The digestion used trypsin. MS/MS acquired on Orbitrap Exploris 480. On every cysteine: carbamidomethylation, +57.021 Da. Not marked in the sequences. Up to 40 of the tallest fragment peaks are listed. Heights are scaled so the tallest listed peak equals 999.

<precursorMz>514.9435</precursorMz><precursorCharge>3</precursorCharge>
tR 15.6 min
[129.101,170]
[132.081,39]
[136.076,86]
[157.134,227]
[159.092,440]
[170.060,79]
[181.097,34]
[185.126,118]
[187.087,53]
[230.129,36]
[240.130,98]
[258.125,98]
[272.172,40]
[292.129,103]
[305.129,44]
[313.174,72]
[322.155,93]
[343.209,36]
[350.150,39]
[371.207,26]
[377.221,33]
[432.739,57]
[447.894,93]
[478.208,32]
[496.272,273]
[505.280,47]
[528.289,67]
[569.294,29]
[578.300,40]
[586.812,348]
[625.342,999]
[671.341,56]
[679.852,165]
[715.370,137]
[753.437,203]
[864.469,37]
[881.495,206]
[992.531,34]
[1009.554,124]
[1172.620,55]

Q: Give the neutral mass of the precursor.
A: 1541.809 Da = 3 × (m/z − 1.00728).

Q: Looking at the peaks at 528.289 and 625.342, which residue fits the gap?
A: The observed gap, 97.053, agrees with the residue mass of proline (P), 97.053.

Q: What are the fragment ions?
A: 272.172 = y2, 343.209 = y3, 528.289 = y5, 625.342 = y6, 313.174 = y6++, 753.437 = y7, 377.221 = y7++, 881.495 = y8, 1009.554 = y9, 505.280 = y9++, 1172.620 = y10, 586.812 = y10++, 679.852 = y11++, 715.370 = y12++, 185.126 = b2, 371.207 = b3, 864.469 = y8-NH3, 432.739 = y8-NH3++, 992.531 = y9-NH3, 578.300 = y10-NH3++, 671.341 = y11-NH3++, 157.134 = a2, 230.129 = int(AW-CO), 258.125 = int(AW), 292.129 = int(YQ), 322.155 = int(WY-CO), 350.150 = int(WY), 478.208 = int(WYQ), 136.076 = imm. Y, 159.092 = imm. W

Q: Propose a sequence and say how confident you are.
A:
- LAWYQQKPGQAPR, probability 0.99

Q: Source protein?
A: Immunoglobulin kappa variable 3D-11 (IGKV3D-11, A0A0A0MRZ8), residues 53 to 65 (other genes whose proteins hold it: 4).

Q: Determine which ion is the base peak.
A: Peak at m/z 625.342, assigned y6: the last 6 residues (PGQAPR), charge 1+.

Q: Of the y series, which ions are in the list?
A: y2, y3, y5, y6, y7, y8, y9, y10, y11 and y12.